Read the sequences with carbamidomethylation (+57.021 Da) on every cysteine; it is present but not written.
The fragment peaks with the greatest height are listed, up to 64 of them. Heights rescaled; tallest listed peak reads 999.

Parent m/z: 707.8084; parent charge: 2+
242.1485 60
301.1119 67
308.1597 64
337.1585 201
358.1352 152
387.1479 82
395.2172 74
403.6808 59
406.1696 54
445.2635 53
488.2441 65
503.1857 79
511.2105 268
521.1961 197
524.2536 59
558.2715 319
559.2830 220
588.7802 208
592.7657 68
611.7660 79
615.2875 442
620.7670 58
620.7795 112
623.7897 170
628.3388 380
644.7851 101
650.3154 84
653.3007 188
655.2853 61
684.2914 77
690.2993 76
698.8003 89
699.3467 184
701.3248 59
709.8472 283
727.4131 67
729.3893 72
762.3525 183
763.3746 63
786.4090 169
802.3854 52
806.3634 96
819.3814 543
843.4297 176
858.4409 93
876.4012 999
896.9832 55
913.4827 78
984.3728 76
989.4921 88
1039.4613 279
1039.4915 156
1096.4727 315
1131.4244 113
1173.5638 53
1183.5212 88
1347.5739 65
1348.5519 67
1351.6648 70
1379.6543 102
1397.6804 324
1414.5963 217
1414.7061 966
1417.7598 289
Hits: {"SSGSGYGGFGYGYR": "99%"}
Formula: C63H83N17O21 | Monoisotopic mass: 1413.5949 Da | Protein's organism: Mus musculus | Neutral mass: 1413.602 Da | Residues the ladder does not order: Y11-R14
Marked peaks:
242.1485 60 unknown
301.1119 67 b4-H2O+
308.1597 64 unknown
337.1585 201 unknown
358.1352 152 b5-H2O+
387.1479 82 unknown
395.2172 74 unknown
403.6808 59 unknown
406.1696 54 unknown
445.2635 53 unknown
488.2441 65 unknown
503.1857 79 unknown
511.2105 268 unknown
521.1961 197 b6-H2O+
524.2536 59 unknown
558.2715 319 y4+
559.2830 220 unknown
588.7802 208 unknown
592.7657 68 unknown
611.7660 79 y12-H2O++
615.2875 442 y5+
620.7670 58 y12++
620.7795 112 unknown
623.7897 170 unknown
628.3388 380 unknown
644.7851 101 unknown
650.3154 84 unknown
653.3007 188 unknown
655.2853 61 y13-H2O++
684.2914 77 unknown
690.2993 76 unknown
698.8003 89 p-H2O++
699.3467 184 unknown
701.3248 59 unknown
709.8472 283 unknown
727.4131 67 unknown
729.3893 72 unknown
762.3525 183 y6+
763.3746 63 unknown
786.4090 169 unknown
802.3854 52 unknown
806.3634 96 unknown
819.3814 543 y7+
843.4297 176 unknown
858.4409 93 unknown
876.4012 999 y8+
896.9832 55 unknown
913.4827 78 unknown
984.3728 76 unknown
989.4921 88 unknown
1039.4613 279 y9+
1039.4915 156 unknown
1096.4727 315 y10+
1131.4244 113 unknown
1173.5638 53 unknown
1183.5212 88 y11+
1347.5739 65 unknown
1348.5519 67 unknown
1351.6648 70 unknown
1379.6543 102 unknown
1397.6804 324 unknown
1414.5963 217 p+
1414.7061 966 unknown
1417.7598 289 unknown

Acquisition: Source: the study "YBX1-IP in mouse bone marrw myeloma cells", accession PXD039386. The sample comes from Mus musculus. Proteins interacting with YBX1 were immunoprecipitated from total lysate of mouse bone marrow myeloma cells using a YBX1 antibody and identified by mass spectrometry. Protein cleavage by trypsin. Mass spectrometer Q Exactive HF, fragmentation CID.